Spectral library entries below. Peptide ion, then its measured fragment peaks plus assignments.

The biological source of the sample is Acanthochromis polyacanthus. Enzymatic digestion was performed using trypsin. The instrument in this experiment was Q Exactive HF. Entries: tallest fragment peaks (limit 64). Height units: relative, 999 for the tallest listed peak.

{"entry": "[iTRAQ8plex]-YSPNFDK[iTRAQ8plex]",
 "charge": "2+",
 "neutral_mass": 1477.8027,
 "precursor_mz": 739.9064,
 "mass": [110.072, 136.076, 139.087, 141.093, 141.103, 143.100, 145.110, 147.108, 149.116, 157.097, 158.081, 159.104, 160.088, 161.110, 162.095, 163.098, 163.111, 165.117, 166.102, 175.119, 188.110, 188.152, 201.183, 203.184, 205.190, 212.103, 219.193, 221.194, 223.201, 304.264, 305.211, 322.238, 344.219, 388.286, 418.298, 440.279, 451.315, 467.274, 468.273, 474.199, 489.260, 527.312, 537.296, 555.306, 566.343, 620.306, 707.338, 713.406, 722.444, 766.400, 827.462, 924.506, 925.523, 1011.534, 1028.496, 1045.515, 1046.501, 1156.589, 1173.624, 1174.602, 1260.623, 1316.701, 1334.709, 1335.711],
 "ab": [28, 29, 288, 84, 158, 443, 423, 284, 266, 116, 27, 89, 200, 237, 119, 227, 25, 109, 167, 68, 61, 31, 999, 185, 459, 62, 632, 133, 282, 33, 306, 84, 69, 59, 28, 253, 570, 30, 594, 98, 27, 73, 205, 282, 80, 32, 68, 60, 26, 57, 52, 310, 110, 191, 169, 60, 46, 59, 70, 399, 64, 29, 31, 32],
 "ion": ["", "Y immonium", "", "", "", "", "", "", "", "", "", "", "", "", "", "", "", "", "", "", "", "", "", "", "", "", "", "", "", "", "intact tag", "", "", "", "", "a1", "y1", "", "b1", "internal-PNFD", "", "a2", "b2-H2O", "b2", "y2", "", "", "y3", "", "b4", "", "y5", "", "y6", "b6", "", "", "", "", "", "", "", "", ""]}
Probability: 0.99

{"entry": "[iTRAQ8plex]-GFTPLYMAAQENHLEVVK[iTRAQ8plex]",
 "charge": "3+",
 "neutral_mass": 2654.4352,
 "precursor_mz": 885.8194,
 "mass": [101.071, 104.053, 110.072, 136.076, 139.086, 141.092, 141.104, 143.100, 145.110, 147.108, 149.117, 157.097, 160.088, 161.111, 162.094, 165.117, 166.101, 175.119, 183.149, 187.089, 188.110, 201.183, 203.184, 205.190, 211.144, 219.194, 221.194, 223.201, 235.118, 252.108, 257.092, 305.210, 323.219, 362.230, 376.247, 404.276, 418.294, 428.261, 434.256, 451.316, 472.327, 481.303, 509.299, 522.351, 550.384, 564.324, 566.329, 592.338, 610.348, 649.450, 677.413, 706.438, 760.485, 778.492, 820.488, 890.558, 891.578, 892.568, 983.549, 1114.574, 1185.611, 1256.648, 1513.769, 1628.803],
 "ab": [93, 96, 689, 322, 240, 78, 116, 328, 312, 223, 248, 118, 61, 256, 100, 99, 82, 238, 100, 37, 36, 999, 147, 445, 83, 654, 100, 334, 69, 63, 37, 243, 79, 222, 113, 66, 81, 195, 34, 694, 59, 101, 200, 83, 226, 35, 66, 132, 267, 151, 79, 252, 35, 237, 170, 37, 179, 67, 252, 99, 101, 77, 42, 63],
 "ion": ["Q immonium", "M immonium", "H immonium", "Y immonium", "", "", "", "", "", "", "", "", "", "", "", "", "", "", "", "", "", "", "", "", "", "", "", "", "", "", "", "intact tag", "", "b1", "", "", "", "", "", "y1", "", "a2", "b2", "", "y2", "", "", "b3-H2O", "b3", "y3", "", "", "y4-H2O", "y4", "b5", "", "y5", "", "b6", "b7", "b8", "b9", "b11", ""]}
Probability: 0.99

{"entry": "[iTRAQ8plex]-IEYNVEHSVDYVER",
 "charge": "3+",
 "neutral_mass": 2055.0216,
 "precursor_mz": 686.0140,
 "mass": [101.071, 102.056, 110.072, 112.087, 136.076, 139.086, 141.092, 141.103, 143.099, 145.109, 147.108, 149.116, 157.096, 158.092, 161.111, 165.119, 175.119, 186.123, 201.123, 201.183, 205.191, 209.139, 212.748, 219.194, 221.102, 223.200, 225.098, 226.120, 229.120, 243.133, 249.098, 267.109, 269.123, 275.101, 278.114, 287.134, 302.134, 304.160, 304.223, 305.212, 336.130, 338.183, 390.296, 403.228, 418.293, 439.197, 468.275, 519.339, 547.337, 550.254, 555.305, 566.293, 681.319, 710.399, 780.393, 786.381, 824.441, 867.419, 923.509, 1004.481, 1052.547, 1133.532, 1134.516, 1625.793],
 "ab": [16, 105, 999, 17, 318, 67, 20, 23, 80, 60, 68, 23, 42, 22, 77, 39, 312, 15, 16, 164, 43, 19, 25, 98, 42, 26, 73, 16, 19, 19, 61, 54, 21, 17, 102, 23, 20, 17, 19, 95, 18, 199, 24, 26, 263, 23, 19, 15, 285, 26, 26, 239, 79, 132, 156, 25, 310, 296, 70, 186, 137, 90, 51, 15],
 "ion": ["", "E immonium", "H immonium", "R-NH3 immonium", "Y immonium", "", "", "", "", "", "", "", "", "y1-NH3", "", "", "y1", "", "internal-VE-CO", "", "", "", "", "", "", "", "internal-HS", "", "internal-VE", "", "internal-EH-H2O", "internal-EH", "", "", "internal-YN", "y2-NH3", "internal-SVD", "y2", "", "intact tag", "", "", "a1", "y3", "b1", "", "", "a2", "b2", "", "", "y4", "y5", "b3", "y6", "", "b4", "y7", "b5", "y8", "b6", "y9", "", ""]}
Probability: 0.99